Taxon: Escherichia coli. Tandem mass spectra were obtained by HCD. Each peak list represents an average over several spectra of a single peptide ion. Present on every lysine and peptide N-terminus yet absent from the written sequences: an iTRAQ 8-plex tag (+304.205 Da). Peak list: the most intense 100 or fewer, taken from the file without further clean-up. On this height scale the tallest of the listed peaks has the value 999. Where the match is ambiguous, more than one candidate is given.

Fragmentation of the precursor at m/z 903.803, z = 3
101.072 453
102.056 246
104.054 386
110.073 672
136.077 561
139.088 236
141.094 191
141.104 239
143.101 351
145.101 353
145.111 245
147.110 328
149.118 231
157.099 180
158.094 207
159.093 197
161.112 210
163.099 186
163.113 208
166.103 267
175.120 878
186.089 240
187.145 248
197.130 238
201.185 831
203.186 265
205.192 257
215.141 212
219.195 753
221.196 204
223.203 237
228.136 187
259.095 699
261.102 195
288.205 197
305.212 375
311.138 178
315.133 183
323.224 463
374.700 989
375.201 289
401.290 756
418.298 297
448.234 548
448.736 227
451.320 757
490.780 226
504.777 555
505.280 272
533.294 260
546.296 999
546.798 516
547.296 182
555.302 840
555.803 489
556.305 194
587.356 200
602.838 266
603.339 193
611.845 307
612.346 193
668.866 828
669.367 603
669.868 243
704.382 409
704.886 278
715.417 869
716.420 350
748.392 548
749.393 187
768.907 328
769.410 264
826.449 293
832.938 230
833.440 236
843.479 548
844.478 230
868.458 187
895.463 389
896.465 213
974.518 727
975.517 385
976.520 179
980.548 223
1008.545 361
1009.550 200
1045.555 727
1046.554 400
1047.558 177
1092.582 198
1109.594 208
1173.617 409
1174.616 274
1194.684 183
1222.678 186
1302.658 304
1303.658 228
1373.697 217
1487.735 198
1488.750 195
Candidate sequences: {"RGDDFITLNAEQAMQGAADILR": 0.99}
Modifications: only the fixed ones; Elemental formula: C108[13C]7H189N34[15N]O38S; Matched intensity: 71%; Protein: NADH-quinone oxidoreductase subunit G (nuoG, P33602); Residues: 286-307; Residues whose order the peaks leave open: R1-D4, G16-A17, A18-D19
Annotation: y1 = 175.12 | y2 = 288.21 | y3 = 401.29 | y5 = 587.36 | y7 = 715.42 | y8 = 843.48 | y9 = 974.52 | y10 = 1045.56 | y11 = 1173.62 | y12 = 1302.66 | y13 = 1373.70 | y14 = 1487.74 | b4 = 748.39 | b4 2+ = 374.70 | b5 = 895.46 | b5 2+ = 448.23 | b6 = 1008.55 | b6 2+ = 504.78 | b7 = 1109.59 | b7 2+ = 555.30 | b8 = 1222.68 | b8 2+ = 611.85 | b9 2+ = 668.87 | b10 2+ = 704.38 | b11 2+ = 768.91 | b12 2+ = 832.94 | b13 2+ = 868.46 | y1-NH3 = 158.09 | y8-NH3 = 826.45 | b7-NH3 = 1092.58 | b7-H2O 2+ = 546.30 | b8-H2O 2+ = 602.84 | a6 = 980.55 | a8 = 1194.68 | internal NA = 186.09 | internal IT-CO = 187.15 | internal IT-H2O = 197.13 | internal IT = 215.14 | internal LN = 228.14 | internal NAE = 315.13 | immonium Q = 101.07 | immonium E = 102.06 | immonium M = 104.05 | intact tag = 305.21 | b4 2+ iso1 = 375.20 | b5 2+ iso1 = 448.74 | b6 2+ iso1 = 505.28 | b7-H2O 2+ iso1 = 546.80 | b7-H2O 2+ iso2 = 547.30 | b7 2+ iso1 = 555.80 | b7 2+ iso2 = 556.31 | b8-H2O 2+ iso1 = 603.34 | b8 2+ iso1 = 612.35 | b9 2+ iso1 = 669.37 | b9 2+ iso2 = 669.87 | b10 2+ iso1 = 704.89 | y7 iso1 = 716.42 | b4 iso1 = 749.39 | b11 2+ iso1 = 769.41 | b12 2+ iso1 = 833.44 | y8 iso1 = 844.48 | b5 iso1 = 896.47 | y9 iso1 = 975.52 | y9 iso2 = 976.52 | b6 iso1 = 1009.55 | y10 iso1 = 1046.55 | y10 iso2 = 1047.56 | y11 iso1 = 1174.62 | y12 iso1 = 1303.66 | y14 iso1 = 1488.75